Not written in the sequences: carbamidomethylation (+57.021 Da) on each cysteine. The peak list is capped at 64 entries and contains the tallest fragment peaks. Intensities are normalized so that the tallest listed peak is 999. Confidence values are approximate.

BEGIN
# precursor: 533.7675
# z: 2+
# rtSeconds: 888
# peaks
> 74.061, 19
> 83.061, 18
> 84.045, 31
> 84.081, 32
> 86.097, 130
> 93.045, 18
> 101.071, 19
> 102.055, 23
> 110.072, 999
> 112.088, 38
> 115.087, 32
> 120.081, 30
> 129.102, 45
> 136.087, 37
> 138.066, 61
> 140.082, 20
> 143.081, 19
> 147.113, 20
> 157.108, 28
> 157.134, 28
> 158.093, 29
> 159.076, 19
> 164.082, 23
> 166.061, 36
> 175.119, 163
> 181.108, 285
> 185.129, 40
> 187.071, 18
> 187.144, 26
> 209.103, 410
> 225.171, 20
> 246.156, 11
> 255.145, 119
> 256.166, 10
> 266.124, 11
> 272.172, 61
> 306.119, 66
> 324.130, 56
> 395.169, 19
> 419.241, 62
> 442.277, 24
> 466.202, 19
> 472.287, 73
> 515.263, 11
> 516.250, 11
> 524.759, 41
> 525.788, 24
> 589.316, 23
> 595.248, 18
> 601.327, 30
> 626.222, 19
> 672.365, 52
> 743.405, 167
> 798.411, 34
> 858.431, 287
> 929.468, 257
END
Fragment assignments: imm E-H2O at 84.045 | imm L/I at 86.097 | imm E at 102.055 | imm H at 110.072 | imm R-NH3 at 112.088 | int AA-CO at 115.087 | int AA at 143.081 | y1-H2O at 157.108 | y1-NH3 at 158.093 | int AD-CO at 159.076 | y1 at 175.119 | a2 at 181.108 | int AD at 187.071 | b2 at 209.103 | y2-NH3 at 255.145 | y2 at 272.172 | b3-H2O at 306.119 | b3 at 324.130 | b4 at 395.169 | b5 at 466.202 | y4 at 472.287 | prec-H2O 2+ at 524.759 | b6 at 595.248 | y5 at 601.327 | y6 at 672.365 | y7 at 743.405 | y8 at 858.431 | y9 at 929.468
Suggested sequence: HADAAESLPR
Match confidence: 0.99
PTMs: none
Molecular formula: C44H71N15O16
Monoisotopic mass: 1065.5203 Da
Mass error: +0.1 ppm
Explained intensity: 83%
Backbone bonds with an ion: 8 of 9
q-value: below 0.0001
Measured neutral mass: 1065.520 Da
Order not fixed by the main ion series: S7-L8

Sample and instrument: Source species: Myxococcus xanthus DK 1622. The protease used was trypsin. Run on Q Exactive.